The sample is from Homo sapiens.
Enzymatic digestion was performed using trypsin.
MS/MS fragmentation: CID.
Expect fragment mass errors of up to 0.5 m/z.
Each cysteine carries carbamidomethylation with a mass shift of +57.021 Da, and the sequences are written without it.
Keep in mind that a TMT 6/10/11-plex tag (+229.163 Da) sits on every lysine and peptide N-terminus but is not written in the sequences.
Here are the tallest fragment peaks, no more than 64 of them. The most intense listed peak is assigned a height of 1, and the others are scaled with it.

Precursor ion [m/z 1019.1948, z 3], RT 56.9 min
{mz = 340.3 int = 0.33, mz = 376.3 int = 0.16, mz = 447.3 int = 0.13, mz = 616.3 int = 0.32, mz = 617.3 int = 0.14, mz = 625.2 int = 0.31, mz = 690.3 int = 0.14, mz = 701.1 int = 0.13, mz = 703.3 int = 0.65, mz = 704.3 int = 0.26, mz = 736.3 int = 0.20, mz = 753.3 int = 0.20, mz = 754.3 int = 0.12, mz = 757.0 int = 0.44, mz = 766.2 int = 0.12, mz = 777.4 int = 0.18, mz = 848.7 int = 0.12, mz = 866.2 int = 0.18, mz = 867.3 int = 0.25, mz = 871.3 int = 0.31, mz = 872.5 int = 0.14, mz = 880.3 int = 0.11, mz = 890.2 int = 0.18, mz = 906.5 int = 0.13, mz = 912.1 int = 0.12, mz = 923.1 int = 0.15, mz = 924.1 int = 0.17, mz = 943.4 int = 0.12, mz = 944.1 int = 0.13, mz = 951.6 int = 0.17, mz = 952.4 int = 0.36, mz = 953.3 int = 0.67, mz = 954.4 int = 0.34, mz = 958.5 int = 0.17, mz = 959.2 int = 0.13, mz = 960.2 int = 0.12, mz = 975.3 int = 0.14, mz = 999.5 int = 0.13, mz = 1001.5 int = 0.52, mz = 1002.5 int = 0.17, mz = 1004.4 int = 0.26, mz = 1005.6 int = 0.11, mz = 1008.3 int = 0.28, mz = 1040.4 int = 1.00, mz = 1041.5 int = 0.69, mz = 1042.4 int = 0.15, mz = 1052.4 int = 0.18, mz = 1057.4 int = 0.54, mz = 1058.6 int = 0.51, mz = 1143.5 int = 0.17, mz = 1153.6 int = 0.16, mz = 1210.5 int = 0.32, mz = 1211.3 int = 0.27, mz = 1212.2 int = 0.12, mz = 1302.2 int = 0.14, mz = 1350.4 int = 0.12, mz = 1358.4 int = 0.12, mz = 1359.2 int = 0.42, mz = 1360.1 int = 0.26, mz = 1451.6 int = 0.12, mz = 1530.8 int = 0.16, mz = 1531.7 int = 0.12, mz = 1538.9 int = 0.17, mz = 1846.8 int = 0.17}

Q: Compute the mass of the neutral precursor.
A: 3054.563 Da, obtained as 3 × (m/z − 1.00728).

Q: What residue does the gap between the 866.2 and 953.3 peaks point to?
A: The peaks are 87.1 apart, matching serine (S) with residue mass 87.0.

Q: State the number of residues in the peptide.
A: Peptide length = 29 residues.

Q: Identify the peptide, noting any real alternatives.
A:
- EGSLSPASVGSDTLSDLGISSLQDGLALH (99%)

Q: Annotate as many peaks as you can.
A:
616.3	b4
617.3	b4 13C
625.2	y6
703.3	b5
704.3	b5 13C
736.3	y7-NH3
753.3	y7
754.3	y7 13C
757.0	b14-H2O 2+
766.2	b14 2+
866.2	y8
867.3	b16 2+
871.3	b7
872.5	b7 13C
952.4	b18 2+
953.3	y9
954.4	y9 13C
958.5	b8
999.5	b19-H2O 2+
1008.3	b19 2+
1040.4	y10
1041.5	y10 13C
1052.4	b20 2+
1057.4	b9
1153.6	y11
1210.5	y12
1211.3	y12 13C
1302.2	b25 2+
1358.4	b26 2+
1530.8	b14
1531.7	b14 13C

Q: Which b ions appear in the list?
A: b4, b5, b7, b8, b9, b14, b16, b18, b19, b20, b25 and b26.

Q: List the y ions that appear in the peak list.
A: y6, y7, y8, y9, y10, y11 and y12.